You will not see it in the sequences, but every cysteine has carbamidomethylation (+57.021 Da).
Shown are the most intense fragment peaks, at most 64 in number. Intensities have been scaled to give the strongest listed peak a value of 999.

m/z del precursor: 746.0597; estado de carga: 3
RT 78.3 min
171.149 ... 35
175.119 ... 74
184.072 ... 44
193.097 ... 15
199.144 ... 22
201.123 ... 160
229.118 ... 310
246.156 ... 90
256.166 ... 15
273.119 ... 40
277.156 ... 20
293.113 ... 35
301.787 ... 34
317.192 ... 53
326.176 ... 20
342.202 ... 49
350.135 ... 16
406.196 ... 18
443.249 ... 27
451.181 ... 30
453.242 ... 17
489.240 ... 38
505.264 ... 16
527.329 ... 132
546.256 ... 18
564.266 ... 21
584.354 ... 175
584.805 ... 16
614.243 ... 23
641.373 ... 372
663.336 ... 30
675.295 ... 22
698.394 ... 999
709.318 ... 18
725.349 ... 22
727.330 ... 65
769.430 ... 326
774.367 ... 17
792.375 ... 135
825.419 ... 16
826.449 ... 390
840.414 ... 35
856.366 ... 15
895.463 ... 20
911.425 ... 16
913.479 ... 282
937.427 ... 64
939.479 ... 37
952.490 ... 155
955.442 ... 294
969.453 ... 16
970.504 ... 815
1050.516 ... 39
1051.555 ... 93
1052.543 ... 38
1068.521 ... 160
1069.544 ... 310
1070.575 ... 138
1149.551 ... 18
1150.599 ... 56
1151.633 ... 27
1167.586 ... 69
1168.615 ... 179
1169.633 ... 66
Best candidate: VELTGYEYIVVGSGAGGGPLAAR (confident)
Formula: C100H158N26O32; Matched intensity: 82%; From protein: Glucose-methanol-choline oxidoreductase N-terminal domain-containing protein (SMACR_05626, A0A8S8ZNN4); Protein positions: 20-42; Observed mass: 2235.157 Da; Peptide ends: one end was not made by the enzyme; Order not fixed by the main ion series: V1-E2, G5-Y6, P19-L20
Explained peaks: internal VV-28 = 171.149, y1 = 175.119, internal VV = 199.144, a2 = 201.123, b2 = 229.118, y2 = 246.156, internal VVG = 256.166, internal GSGA = 273.119, internal YI = 277.156, internal YE = 293.113, y3 = 317.192, b3 = 342.202, internal GYE = 350.135, internal EYI = 406.196, b4 = 443.249, internal TGYE = 451.181, internal EYIV = 505.264, y5 = 527.329, y6 = 584.354, y7 = 641.373, b6 = 663.336, y8 = 698.394, y9 = 769.430, b7-18 = 774.367, b7 = 792.375, y10 = 826.449, y11-18 = 895.463, y11 = 913.479, b8-18 = 937.427, y20-17^2 = 939.479, y12-18 = 952.490, b8 = 955.442, y12 = 970.504, b9-18 = 1050.516, y13-18 = 1051.555, y13-17 = 1052.543, b9 = 1068.521, b10 = 1167.586

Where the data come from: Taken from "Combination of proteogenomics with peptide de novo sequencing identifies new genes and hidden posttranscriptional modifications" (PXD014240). Species: Sordaria macrospora. Proteolysis was carried out with trypsin.